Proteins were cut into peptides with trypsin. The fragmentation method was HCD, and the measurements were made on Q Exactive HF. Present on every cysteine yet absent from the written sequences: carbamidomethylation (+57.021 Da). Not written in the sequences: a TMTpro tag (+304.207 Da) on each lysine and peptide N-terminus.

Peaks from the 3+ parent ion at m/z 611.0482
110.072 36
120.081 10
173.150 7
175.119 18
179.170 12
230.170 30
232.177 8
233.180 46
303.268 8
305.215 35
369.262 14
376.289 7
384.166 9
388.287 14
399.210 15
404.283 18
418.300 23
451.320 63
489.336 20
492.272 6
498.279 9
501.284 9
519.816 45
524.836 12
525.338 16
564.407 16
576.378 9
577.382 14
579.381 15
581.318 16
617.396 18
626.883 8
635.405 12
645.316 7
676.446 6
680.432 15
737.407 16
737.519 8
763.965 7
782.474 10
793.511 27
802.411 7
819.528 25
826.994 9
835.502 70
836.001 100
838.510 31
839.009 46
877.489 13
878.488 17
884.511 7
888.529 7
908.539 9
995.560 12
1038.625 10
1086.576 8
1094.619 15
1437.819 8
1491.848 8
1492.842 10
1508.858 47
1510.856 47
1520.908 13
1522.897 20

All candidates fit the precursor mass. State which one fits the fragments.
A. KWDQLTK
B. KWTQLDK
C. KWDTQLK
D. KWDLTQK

Result: D, KWDLTQK.

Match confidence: 0.99
Peaks accounted for:
451.320  y1
519.816  b3²⁺
305.215  whole tag
793.511  y4
1094.619  y6
680.432  y3
579.381  y2
369.262  b1²⁺
1038.625  b3
908.539  y5
737.519  b1
626.883  b5²⁺